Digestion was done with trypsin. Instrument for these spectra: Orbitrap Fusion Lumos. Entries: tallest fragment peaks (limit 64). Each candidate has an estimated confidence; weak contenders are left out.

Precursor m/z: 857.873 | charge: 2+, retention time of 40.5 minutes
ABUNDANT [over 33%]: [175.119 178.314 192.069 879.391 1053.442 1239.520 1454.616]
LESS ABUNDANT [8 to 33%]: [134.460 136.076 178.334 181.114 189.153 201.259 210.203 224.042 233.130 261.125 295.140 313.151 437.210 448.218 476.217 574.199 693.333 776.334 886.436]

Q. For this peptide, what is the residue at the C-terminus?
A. R (arginine).

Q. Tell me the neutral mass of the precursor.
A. 1713.731 Da, found by subtracting 1.00728 from the m/z and multiplying the difference by 2.

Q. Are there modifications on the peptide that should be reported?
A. Yes, this peptide carries propionamide on C6.

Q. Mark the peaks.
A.
- y1 +R, 175.119
- y3 +FD, 437.210
- y5 +QQ, 693.333
- y7 +GE, 879.391
- y8 +C[Propionamide], 1053.442
- y9 +W, 1239.520
- y11 +SQ, 1454.616
- y12(2+) +P, 776.334
- b2 +YP, 261.125
- b4 +SQ, 476.217
- a2, 233.130
- a4, 448.218
- PSQ-H2O internal, 295.140
- PSQ internal, 313.151
- Imm-Y, 136.076

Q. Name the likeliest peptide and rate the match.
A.
  YPSQWC[Propionamide]GEQQFDR (99%)